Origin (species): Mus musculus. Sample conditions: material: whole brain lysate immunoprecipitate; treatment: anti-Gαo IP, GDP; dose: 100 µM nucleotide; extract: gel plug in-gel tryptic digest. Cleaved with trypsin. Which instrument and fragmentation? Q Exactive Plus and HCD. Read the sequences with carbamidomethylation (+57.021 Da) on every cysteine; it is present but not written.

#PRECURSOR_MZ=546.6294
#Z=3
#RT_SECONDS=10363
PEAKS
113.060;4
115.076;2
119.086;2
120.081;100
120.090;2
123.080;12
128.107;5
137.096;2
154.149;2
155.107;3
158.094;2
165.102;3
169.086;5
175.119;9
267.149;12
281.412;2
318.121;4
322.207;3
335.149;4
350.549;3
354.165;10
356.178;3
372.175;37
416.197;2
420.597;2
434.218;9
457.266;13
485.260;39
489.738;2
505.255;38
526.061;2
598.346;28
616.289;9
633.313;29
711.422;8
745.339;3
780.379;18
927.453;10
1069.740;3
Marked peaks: 120.081: imm. F, 128.107: a1, 158.094: y1-17, 175.119: y1, 318.121: y2-17, 335.149: y2, 354.165: b3-18, 372.175: b3, 434.218: y3, 457.266: a4, 485.260: b4, 505.255: y4, 598.346: b5, 616.289: y5-17, 633.313: y5, 711.422: b6, 780.379: y6, 927.453: y7
Proposed sequence: [+42.0106]-ITDIIIFFQAVCR
Certainty: fairly confident
Molecular formula: C76H120N18O20S | Theoretical neutral mass: 1636.8647 Da | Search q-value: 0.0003 | Protein match: Myosin-10 (Myh10, Q61879) | Residues: 786-798 | Species: Mus musculus | Neutral mass: 1636.866 Da